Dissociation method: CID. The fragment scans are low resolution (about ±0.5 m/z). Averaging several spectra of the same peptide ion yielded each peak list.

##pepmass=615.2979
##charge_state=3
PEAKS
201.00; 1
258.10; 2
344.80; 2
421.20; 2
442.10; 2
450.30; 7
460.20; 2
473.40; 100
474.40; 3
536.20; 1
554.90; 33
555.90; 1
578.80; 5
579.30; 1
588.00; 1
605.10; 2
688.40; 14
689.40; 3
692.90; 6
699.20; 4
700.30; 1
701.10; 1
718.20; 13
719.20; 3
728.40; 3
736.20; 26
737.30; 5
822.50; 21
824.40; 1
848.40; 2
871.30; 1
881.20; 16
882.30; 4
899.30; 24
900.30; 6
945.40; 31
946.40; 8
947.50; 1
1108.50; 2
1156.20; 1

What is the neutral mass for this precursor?
Take the m/z, subtract 1.00728, multiply what remains by 3, and you get 1842.872 Da.

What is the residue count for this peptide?
Number of residues: 16.

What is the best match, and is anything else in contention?
SIGMAYIYPC[+57.0215]PVDVMK (prob. 99%)

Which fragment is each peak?
- y8(2+), 473.40
- y9(2+), 554.90
- y8, 945.40
- b7, 736.20
- b8, 899.30
- y14(2+), 822.50
- y6, 688.40
- b7-18, 718.20
- y8 isotope, 946.40
- b8(2+), 450.30
- b8 isotope, 900.30
- y11(2+), 692.90
- b7 isotope, 737.30
- b10(2+), 578.80
- y12(2+), 728.40
- y6 isotope, 689.40
- b7-18 isotope, 719.20
- y9, 1108.50
- b5, 460.20
- y7, 848.40
- b3, 258.10

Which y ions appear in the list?
y6, y7, y8, y9, y11, y12 and y14.